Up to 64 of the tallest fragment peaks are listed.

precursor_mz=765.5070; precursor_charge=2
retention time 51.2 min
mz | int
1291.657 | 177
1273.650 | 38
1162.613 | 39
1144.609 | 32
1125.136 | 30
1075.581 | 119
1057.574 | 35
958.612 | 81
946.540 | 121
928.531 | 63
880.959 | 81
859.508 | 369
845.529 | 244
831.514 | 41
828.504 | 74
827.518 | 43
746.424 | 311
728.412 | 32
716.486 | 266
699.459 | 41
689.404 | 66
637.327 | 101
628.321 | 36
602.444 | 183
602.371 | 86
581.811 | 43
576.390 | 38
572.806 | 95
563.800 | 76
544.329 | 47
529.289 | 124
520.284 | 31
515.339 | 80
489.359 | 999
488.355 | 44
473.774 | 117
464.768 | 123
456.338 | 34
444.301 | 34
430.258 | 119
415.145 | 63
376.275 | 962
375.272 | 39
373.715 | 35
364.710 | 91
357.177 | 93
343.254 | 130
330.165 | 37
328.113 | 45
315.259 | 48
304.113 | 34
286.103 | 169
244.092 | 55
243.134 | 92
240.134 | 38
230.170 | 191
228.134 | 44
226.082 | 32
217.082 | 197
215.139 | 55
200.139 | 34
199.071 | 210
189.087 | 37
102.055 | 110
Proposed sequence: [TMT6plex]-ILSVNVVSLK[TMT6plex], probability 98%
Mods: a TMT 6/10/11-plex tag on the N-terminus and a TMT 6/10/11-plex tag on K10
Monoisotopic mass: 1528.9958 Da
Mass error: +2.4 ppm
Intensity explained: 32%
Taxon: Oceanidesulfovibrio marinus
Neutral mass: 1528.999 Da
Order not fixed by the main ion series: S3-V7
Annotation: {"230.170": "whole tag", "315.259": "a1", "343.254": "b1", "376.275": "y1", "456.338": "b2", "489.359": "y2", "576.390": "y3"}

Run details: The specimen is from Oceanidesulfovibrio marinus. Recorded for this sample: run type: fraction series; strain: CS1; material: cells. The digesting enzyme was trypsin. Recorded with HCD fragmentation (instrument: Q Exactive Plus).